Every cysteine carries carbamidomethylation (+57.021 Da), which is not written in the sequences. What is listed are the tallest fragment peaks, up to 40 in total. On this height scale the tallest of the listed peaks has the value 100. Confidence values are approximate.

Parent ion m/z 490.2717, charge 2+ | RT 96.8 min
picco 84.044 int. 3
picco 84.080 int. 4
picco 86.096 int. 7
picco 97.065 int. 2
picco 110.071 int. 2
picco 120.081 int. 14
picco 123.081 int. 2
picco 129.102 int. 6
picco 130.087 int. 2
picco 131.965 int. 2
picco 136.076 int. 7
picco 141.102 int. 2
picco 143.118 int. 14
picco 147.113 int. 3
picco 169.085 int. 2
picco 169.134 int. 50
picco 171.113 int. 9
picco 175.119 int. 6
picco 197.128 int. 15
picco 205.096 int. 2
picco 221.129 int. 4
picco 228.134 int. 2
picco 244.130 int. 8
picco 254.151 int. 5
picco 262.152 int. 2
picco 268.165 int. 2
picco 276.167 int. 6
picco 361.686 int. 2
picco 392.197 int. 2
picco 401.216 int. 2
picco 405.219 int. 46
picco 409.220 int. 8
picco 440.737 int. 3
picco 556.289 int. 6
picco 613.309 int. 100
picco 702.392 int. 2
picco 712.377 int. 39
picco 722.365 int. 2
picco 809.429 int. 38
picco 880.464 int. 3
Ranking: {"VAPVGFFSR": "confident"}
Error: +0.1 ppm; Explained intensity: 84%; Cleavages seen: 8 of 8; Protein match: Triose phosphate/phosphate translocator, chloroplastic (P21727); Location: 86-94; Protein's organism: Pisum sativum; Measured neutral mass: 978.529 Da; Residues the ladder does not order: none
Peak labels:
picco 84.044 int. 3 <?>
picco 84.080 int. 4 <?>
picco 86.096 int. 7 <?>
picco 97.065 int. 2 <?>
picco 110.071 int. 2 <?>
picco 120.081 int. 14 <Imm-F>
picco 123.081 int. 2 <?>
picco 129.102 int. 6 <?>
picco 130.087 int. 2 <?>
picco 131.965 int. 2 <?>
picco 136.076 int. 7 <?>
picco 141.102 int. 2 <?>
picco 143.118 int. 14 <a2>
picco 147.113 int. 3 <?>
picco 169.085 int. 2 <?>
picco 169.134 int. 50 <int PV-CO>
picco 171.113 int. 9 <b2>
picco 175.119 int. 6 <y1>
picco 197.128 int. 15 <int PV>
picco 205.096 int. 2 <int GF>
picco 221.129 int. 4 <?>
picco 228.134 int. 2 <?>
picco 244.130 int. 8 <?>
picco 254.151 int. 5 <int PVG>
picco 262.152 int. 2 <y2>
picco 268.165 int. 2 <b3>
picco 276.167 int. 6 <?>
picco 361.686 int. 2 <?>
picco 392.197 int. 2 <y3-NH3>
picco 401.216 int. 2 <int PVGF>
picco 405.219 int. 46 <y7^2>
picco 409.220 int. 8 <y3>
picco 440.737 int. 3 <y8^2>
picco 556.289 int. 6 <y4>
picco 613.309 int. 100 <y5>
picco 702.392 int. 2 <?>
picco 712.377 int. 39 <y6>
picco 722.365 int. 2 <?>
picco 809.429 int. 38 <y7>
picco 880.464 int. 3 <y8>

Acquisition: The sample was obtained from Lathyrus oleraceus. The digesting enzyme was trypsin. Run on Orbitrap Eclipse.